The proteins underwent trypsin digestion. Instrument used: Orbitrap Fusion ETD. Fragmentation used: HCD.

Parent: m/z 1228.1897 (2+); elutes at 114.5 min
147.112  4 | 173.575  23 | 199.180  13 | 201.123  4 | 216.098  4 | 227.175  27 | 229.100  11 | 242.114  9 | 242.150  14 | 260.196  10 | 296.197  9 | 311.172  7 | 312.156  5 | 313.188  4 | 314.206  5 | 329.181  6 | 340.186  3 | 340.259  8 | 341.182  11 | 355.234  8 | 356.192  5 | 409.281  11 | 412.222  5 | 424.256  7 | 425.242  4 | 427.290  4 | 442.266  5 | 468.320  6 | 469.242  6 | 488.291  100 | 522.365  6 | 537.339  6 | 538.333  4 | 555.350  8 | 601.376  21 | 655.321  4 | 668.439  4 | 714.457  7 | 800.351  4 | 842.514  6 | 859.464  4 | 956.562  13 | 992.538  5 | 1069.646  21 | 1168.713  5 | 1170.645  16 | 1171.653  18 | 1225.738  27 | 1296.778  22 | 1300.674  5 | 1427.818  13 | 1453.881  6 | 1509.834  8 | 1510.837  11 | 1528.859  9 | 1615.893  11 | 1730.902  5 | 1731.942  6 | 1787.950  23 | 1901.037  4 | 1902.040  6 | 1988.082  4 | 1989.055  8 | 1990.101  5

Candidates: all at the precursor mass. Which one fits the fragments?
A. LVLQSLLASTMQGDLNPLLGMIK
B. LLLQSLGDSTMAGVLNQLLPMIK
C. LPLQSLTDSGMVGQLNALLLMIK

Option B: LLLQSLGDSTMAGVLNQLLPMIK. Per candidate, the matched b and y ions number 4 for A, 24 for B and 3 for C.

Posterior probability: 99%
Peak labels:
y(1)+: 147.112
a(2)+: 199.180
internal SL: 201.123
internal QS: 216.098
b(2)+: 227.175
internal PM: 229.100
internal LQ: 242.150
y(2)+: 260.196
internal LQS-H2O: 311.172
internal LQS: 329.181
b(3)+: 340.259
internal LLQ: 355.234
internal LNQ: 356.192
internal LLQS: 442.266
b(4)+: 468.320
y(4)+: 488.291
b(5)-H2O+: 537.339
b(5)-NH3+: 538.333
b(5)+: 555.350
y(5)+: 601.376
b(6)+: 668.439
y(6)+: 714.457
y(7)+: 842.514
y(8)+: 956.562
y(9)+: 1069.646
y(10)+: 1168.713
y(22)++: 1171.653
y(11)+: 1225.738
y(12)+: 1296.778
y(13)+: 1427.818
y(14)-H2O+: 1510.837
y(14)+: 1528.859
y(15)+: 1615.893
y(16)+: 1730.902
y(17)+: 1787.950
y(18)+: 1901.037
y(18)+ 13C: 1902.040
y(19)+: 1988.082